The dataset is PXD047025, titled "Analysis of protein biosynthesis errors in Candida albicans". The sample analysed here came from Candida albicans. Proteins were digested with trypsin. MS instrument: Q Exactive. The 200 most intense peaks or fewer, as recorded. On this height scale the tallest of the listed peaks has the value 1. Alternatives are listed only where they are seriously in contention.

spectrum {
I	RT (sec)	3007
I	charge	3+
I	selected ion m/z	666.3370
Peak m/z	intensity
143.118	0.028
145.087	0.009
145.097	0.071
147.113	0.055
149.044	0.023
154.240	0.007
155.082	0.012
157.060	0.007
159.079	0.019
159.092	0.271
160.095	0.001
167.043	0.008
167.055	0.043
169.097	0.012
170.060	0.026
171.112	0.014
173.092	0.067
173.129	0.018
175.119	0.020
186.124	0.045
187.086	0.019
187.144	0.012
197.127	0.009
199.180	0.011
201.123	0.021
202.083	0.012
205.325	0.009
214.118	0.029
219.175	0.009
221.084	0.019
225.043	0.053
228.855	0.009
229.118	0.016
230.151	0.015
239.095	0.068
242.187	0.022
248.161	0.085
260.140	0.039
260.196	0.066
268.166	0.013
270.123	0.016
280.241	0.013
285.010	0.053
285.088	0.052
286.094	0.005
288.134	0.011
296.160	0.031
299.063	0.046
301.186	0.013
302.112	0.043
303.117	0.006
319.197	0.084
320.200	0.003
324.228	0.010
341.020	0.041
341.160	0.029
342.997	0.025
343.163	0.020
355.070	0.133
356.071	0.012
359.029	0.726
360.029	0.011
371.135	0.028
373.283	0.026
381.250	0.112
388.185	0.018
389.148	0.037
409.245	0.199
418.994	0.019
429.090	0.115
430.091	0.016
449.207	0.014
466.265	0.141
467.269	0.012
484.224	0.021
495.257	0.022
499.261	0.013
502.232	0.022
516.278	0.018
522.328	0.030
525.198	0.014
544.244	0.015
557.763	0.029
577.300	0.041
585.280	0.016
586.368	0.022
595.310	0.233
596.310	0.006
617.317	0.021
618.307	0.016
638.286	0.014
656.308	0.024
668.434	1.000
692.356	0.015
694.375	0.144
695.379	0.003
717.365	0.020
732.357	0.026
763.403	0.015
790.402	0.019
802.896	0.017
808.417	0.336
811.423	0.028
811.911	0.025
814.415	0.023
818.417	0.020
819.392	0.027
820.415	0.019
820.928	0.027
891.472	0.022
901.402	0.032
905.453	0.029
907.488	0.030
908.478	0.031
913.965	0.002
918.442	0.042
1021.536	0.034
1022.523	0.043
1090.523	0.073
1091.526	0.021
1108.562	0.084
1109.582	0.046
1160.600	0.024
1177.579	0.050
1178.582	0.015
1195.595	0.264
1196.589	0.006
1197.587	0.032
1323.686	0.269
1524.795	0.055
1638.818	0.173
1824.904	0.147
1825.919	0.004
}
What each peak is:
* 147.11 = y1 +K
* 248.16 = y2 +T
* 319.20 = y3 +A
* 466.27 = y4 +F
* 595.31 = y5 +E
* 694.38 = y6 +V
* 808.42 = y7 +N
* 907.49 = y8 +V
* 1021.54 = y9 +N
* 1108.56 = y10 +S
* 1195.60 = y11 +S
* 1323.69 = y12 +K
* 1638.82 = y15 +DSI
* 1824.90 = y16 +W
* 173.09 = b2 +AT
* 1090.52 = b10
* 230.15 = y2-H2O
* 301.19 = y3-H2O
* 577.30 = y5-H2O
* 790.40 = y7-H2O
* 1177.58 = y11-H2O
* 155.08 = b2-H2O
* 341.16 = b3-H2O
* 656.31 = b6-H2O
* 145.10 = a2
* 343.16 = int. NVE
* 371.14 = int. WDS-H2O
* 388.19 = int. SSNV
* 389.15 = int. WDS
* 502.23 = int. WDSI
* 159.09 = Imm-W
* 160.10 = Imm-W iso1
* 320.20 = y3 iso1
* 467.27 = y4 iso1
* 596.31 = y5 iso1
* 695.38 = y6 iso1
* 1091.53 = b10 iso1
* 1178.58 = y11-H2O iso1
* 1196.59 = y11 iso1
* 1825.92 = y16 iso1
Proposed peptides:
* ATWDSIKSSNVNVEFATK (0.99)
Molecular formula: C88H137N23O30
Calculated monoisotopic mass: 1995.9902 Da
Neutral mass: 1995.989 Da
Order not fixed by the main ion series: A1-T2, D4-I6